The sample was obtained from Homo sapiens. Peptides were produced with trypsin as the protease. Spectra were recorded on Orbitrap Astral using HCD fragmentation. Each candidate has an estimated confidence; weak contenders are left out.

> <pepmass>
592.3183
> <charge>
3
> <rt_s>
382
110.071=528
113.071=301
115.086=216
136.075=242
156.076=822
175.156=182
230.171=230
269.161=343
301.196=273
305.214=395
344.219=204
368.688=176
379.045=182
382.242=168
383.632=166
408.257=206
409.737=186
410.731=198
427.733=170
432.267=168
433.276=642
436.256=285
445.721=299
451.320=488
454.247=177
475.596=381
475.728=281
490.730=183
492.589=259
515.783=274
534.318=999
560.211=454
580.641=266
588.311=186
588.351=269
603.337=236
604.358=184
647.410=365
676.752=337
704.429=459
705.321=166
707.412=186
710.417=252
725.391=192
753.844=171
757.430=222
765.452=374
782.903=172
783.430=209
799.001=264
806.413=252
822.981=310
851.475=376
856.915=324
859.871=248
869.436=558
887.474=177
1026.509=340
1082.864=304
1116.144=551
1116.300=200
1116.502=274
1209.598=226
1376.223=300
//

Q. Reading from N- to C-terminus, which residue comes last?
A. The residue is histidine (H).

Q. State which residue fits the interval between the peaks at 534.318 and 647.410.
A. The distance between the peaks is 113.092, which fits the residue mass of leucine or isoleucine (L/I), 113.084.

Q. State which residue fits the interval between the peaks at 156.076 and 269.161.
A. The gap equals 113.085 and corresponds to leucine or isoleucine (L/I), which has a residue mass of 113.084.

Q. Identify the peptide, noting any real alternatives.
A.
1. (+304.21)-QTIGNSC(+57.02)GTIGLIH, probability 99%

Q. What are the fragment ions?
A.
156.076: y1
269.161: y2
382.242: y3
710.417: y7
433.276: b1
534.318: b2
647.410: b3
704.429: b4
887.474: b6-H2O
110.071: imm H
305.214: intact tag

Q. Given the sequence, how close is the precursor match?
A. -2.1 ppm, based on a calculated m/z of 592.3195.

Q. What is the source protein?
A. Ubiquitin carboxyl-terminal hydrolase isozyme L1 (UCHL1, P09936), residues 84 to 97.

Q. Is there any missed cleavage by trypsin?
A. It has none.

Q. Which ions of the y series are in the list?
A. y1, y2, y3 and y7.